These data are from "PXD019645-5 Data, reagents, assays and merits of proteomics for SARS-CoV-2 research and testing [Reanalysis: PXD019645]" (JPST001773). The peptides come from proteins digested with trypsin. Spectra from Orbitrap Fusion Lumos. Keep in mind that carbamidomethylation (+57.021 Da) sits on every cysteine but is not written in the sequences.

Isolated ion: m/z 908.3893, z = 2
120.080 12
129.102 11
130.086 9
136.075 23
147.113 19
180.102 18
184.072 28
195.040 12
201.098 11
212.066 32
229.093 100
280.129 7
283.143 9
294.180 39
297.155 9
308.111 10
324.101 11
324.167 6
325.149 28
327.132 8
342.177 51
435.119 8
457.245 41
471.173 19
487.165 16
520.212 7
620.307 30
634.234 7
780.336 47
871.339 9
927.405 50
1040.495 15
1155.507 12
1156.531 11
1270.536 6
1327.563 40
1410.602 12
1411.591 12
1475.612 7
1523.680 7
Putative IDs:
1. NNLM[Oxidation]GDDIFCYYFK (0.99)
Modifications: oxidation on M4; Monoisotopic mass: 1814.7644 Da; Error: -0.2 ppm; Explained intensity: 81%; Cleavages seen: 12 of 13; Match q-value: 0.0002; Observed mass: 1814.764 Da; Stretches of unproven order: none
What each peak is: immonium F (120.08); y1-H2O (129.10); y1-NH3 (130.09); immonium Y (136.08); y1 (147.11); a2 (201.10); b2-NH3 (212.07); b2 (229.09); y2 (294.18); int CY (324.10); b3-H2O (324.17); b3-NH3 (325.15); int YY (327.13); b3 (342.18); int M[Oxidation]GDD (435.12); y3 (457.25); int CYY (487.17); y4 (620.31); int FCYY (634.23); y5 (780.34); y6 (927.41); y7 (1040.50); y8 (1155.51); y9 (1270.54); y10 (1327.56); y11-CH4SO (1410.60); y12-CH4SO (1523.68)